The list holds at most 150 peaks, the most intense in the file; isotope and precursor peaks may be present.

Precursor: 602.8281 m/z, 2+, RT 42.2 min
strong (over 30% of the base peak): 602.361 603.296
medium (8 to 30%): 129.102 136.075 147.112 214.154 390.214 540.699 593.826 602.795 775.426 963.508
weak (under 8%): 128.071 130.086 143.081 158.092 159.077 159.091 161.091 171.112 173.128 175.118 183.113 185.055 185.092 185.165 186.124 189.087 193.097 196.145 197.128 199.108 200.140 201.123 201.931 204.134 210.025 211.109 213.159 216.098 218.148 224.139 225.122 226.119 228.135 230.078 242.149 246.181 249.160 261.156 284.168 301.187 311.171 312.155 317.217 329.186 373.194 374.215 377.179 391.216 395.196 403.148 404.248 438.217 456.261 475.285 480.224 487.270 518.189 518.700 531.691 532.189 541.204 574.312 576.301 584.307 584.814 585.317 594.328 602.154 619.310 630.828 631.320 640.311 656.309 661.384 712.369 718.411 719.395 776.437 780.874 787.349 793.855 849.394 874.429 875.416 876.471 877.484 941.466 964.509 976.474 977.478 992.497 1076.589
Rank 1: QLSTGGSVASAVK (very high, 99%)
PTMs: none
Elemental formula: C50H89N15O19
Calculated monoisotopic mass: 1203.6459 Da
Precursor mass error: -3.5 ppm
Intensity explained: 31%
Bond coverage: 11 of 12
Measured neutral mass: 1203.642 Da
Identified fragments:
m/z 593.83: parent-H2O^2
m/z 963.51: y11
m/z 129.10: y1-H2O
m/z 775.43: y9
m/z 214.15: a2
m/z 147.11: y1
m/z 594.33: parent-H2O^2+i
m/z 242.15: b2
m/z 876.47: y10
m/z 130.09: y1-NH3
m/z 964.51: y11+i
m/z 718.41: y8
m/z 941.47: b11-H2O
m/z 224.14: b2-H2O
m/z 404.25: y4
m/z 475.29: y5
m/z 1076.59: y12
m/z 311.17: b3-H2O
m/z 246.18: y2
m/z 225.12: b2-NH3
m/z 661.38: y7
m/z 317.22: y3
m/z 312.16: b3-NH3
m/z 216.10: int TGG
m/z 301.19: a3

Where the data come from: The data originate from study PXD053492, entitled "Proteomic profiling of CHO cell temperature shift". The origin of the sample is Cricetulus griseus. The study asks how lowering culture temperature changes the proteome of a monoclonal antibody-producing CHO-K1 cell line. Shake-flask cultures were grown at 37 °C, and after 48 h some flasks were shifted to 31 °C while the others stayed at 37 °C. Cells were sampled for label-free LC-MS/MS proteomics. Conditions of this sample: strain: CHO-K1 (monoclonal antibody producing); material: cells; medium: SFM-II; treatment: temperature shift to 31 °C. Enzyme used for proteolysis: trypsin. Peptides were fragmented with HCD and the spectra were recorded on Orbitrap Eclipse.